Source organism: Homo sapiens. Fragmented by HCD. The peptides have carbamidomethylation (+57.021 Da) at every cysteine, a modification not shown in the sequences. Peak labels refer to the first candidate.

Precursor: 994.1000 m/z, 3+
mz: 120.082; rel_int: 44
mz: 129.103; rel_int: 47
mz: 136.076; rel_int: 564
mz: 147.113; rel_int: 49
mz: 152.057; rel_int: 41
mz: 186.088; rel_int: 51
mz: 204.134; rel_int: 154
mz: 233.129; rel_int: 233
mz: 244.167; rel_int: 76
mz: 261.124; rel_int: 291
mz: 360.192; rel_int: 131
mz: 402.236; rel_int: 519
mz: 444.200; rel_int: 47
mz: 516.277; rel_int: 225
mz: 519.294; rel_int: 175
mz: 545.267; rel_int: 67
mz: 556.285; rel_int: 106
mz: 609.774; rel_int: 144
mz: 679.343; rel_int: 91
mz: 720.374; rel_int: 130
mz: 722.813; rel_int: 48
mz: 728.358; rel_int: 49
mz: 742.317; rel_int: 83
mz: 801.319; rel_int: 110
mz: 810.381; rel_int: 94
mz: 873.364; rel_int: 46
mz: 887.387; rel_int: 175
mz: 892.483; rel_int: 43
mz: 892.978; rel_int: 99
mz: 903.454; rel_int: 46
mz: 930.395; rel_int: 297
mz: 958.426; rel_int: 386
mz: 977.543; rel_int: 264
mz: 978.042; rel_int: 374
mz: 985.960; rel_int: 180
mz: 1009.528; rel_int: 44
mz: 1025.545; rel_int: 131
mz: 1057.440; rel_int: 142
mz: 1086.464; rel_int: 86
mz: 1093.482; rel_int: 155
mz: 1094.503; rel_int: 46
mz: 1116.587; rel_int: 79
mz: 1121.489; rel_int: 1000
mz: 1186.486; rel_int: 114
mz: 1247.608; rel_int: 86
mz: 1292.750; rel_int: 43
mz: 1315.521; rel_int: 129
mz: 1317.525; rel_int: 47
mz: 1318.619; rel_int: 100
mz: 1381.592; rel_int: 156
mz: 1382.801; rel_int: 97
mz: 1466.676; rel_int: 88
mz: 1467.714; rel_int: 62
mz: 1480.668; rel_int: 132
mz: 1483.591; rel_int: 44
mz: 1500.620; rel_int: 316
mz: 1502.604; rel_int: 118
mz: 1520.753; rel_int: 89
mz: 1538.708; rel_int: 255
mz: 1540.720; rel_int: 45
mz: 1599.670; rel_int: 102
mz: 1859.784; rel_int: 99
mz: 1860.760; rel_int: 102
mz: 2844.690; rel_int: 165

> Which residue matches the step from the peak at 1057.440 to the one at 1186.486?
Here the gap is 129.046, a match for glutamate (E) with its residue mass of 129.043.

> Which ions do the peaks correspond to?
129.103 y1-H2O, 136.076 immonium Y, 147.113 y1, 186.088 int(GQ), 204.134 y2, 233.129 int(YP-CO), 261.124 int(YP), 360.192 int(PYV), 402.236 y4, 444.200 b8²⁺, 516.277 y5, 556.285 b5, 609.774 b11²⁺, 679.343 y6, 810.381 y7, 873.364 y15-NH3²⁺, 887.387 b8, 930.395 y16²⁺, 958.426 b9, 1057.440 y9, 1121.489 b10, 1186.486 y10, 1315.521 y11, 1381.592 b12, 1480.668 b13, 1483.591 y13-NH3, 1500.620 y13, 1599.670 y14, 1859.784 y16

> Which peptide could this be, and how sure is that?
NRGIDSEDAYPYVGQEESCMYNPTGK (99%)